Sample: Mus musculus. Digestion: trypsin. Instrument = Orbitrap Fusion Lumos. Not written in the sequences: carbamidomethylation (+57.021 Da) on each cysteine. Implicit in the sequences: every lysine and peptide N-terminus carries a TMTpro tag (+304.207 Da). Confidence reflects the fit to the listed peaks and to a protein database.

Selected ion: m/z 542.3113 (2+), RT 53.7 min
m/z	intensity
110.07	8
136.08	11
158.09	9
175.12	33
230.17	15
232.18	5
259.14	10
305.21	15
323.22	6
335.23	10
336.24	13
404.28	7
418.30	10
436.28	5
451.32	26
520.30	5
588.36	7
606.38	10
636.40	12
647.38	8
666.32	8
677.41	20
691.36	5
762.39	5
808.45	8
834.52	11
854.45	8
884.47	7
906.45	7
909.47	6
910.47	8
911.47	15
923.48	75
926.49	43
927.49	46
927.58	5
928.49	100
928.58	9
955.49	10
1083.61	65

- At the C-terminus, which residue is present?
  Arginine, symbol R.

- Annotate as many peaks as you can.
  175.12 → y1
666.32 → y6
418.30 → b1
606.38 → b3
677.41 → b4
808.45 → b5
158.09 → y1-NH3
259.14 → y2-NH3
588.36 → b3-H2O
1083.61 → p
305.21 → intact tag

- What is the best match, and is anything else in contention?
  LTSAMTR
Match confidence: confident, 99%

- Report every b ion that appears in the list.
  b1, b3, b4 and b5.

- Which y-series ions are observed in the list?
  y1 and y6.

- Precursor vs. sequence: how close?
  The m/z calculates to 542.3112, so the error is +0.2 ppm.